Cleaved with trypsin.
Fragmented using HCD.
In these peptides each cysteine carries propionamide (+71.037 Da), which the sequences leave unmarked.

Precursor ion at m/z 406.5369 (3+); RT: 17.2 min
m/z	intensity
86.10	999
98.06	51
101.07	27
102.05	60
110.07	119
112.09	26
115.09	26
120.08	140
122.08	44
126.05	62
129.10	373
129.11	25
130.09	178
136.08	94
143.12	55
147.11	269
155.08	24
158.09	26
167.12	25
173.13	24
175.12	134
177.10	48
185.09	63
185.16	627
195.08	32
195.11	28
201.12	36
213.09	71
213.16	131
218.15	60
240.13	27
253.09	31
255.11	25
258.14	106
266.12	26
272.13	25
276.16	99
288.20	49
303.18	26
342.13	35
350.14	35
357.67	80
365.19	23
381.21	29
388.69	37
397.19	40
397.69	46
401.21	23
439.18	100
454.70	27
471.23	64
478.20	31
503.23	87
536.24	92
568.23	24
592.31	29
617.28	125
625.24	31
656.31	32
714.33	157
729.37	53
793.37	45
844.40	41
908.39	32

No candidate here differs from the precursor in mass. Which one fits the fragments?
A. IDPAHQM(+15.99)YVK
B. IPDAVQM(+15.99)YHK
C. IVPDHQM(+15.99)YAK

C
The counts of b and y ions that match are 1 for A, 1 for B and 10 for C.

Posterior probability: 99%
Fragment ions:
147.11  y1
218.15  y2
381.21  y3
656.31  y5
793.37  y6
397.19  y6^2+
908.39  y7
454.70  y7^2+
503.23  y8^2+
213.16  b2
129.10  y1-H2O
130.09  y1-NH3
201.12  y2-NH3
592.31  y5-CH4SO
729.37  y6-CH4SO
844.40  y7-CH4SO
471.23  y8-CH4SO^2+
185.16  a2
185.09  internal-PD-CO
213.09  internal-PD
253.09  internal-DH
266.12  internal-HQ
478.20  internal-PDHQ
625.24  internal-PDHQM(+15.99)
86.10  Imm-L/I
101.07  Imm-Q
110.07  Imm-H
136.08  Imm-Y